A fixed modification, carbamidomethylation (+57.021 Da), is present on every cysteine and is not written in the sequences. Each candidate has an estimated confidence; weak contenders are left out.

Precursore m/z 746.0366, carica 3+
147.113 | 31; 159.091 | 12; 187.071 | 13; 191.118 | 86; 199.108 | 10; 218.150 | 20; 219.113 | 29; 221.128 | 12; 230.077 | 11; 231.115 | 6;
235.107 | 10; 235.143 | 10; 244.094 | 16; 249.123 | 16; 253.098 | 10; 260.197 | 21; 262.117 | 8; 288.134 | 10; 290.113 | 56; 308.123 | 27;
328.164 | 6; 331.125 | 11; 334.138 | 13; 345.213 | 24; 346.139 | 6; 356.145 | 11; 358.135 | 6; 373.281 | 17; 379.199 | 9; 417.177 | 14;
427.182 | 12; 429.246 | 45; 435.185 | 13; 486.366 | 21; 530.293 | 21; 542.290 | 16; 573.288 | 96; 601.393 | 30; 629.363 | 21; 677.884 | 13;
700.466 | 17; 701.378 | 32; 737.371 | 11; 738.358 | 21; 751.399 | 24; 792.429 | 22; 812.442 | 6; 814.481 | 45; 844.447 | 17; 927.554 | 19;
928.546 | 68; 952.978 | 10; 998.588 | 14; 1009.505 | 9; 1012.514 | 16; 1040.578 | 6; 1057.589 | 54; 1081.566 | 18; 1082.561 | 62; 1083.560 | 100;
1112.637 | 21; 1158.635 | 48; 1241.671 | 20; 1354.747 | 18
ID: AFNDTWM(+15.99)IENALLKPEEAK
Probability: 99%
Modifications: oxidation on M7
Chemical formula: C100H154N24O32S
Backbone bonds with an ion: 12 of 18
From protein: Cystathionine beta-synthase (Bd3796, Q6MGX3)
Residues: 312-330
Taxon: Bdellovibrio bacteriovorus
Neutral mass: 2235.088 Da
Peak identities: 147.11: y1, 159.09: imm. W, 191.12: a2, 218.15: y2, 219.11: b2, 331.13: NDT internal, 356.15: PEE internal, 427.18: PEEA internal, 573.29: y5, 677.88: y12(2+), 701.38: y6, 751.40: y13(2+), 812.44: y14-CH4SO(2+), 844.45: y14(2+), 927.55: y8, 998.59: y9, 1009.51: y17(2+), 1112.64: y10, 1241.67: y11, 1354.75: y12

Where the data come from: Sample conditions: organism: Bdellovibrio bacteriovorus; material: cells; extract: whole cell extract; method: Q Exactive, HCD, 120 min gradient. Proteolytic enzyme: trypsin. The spectra were recorded with HCD fragmentation.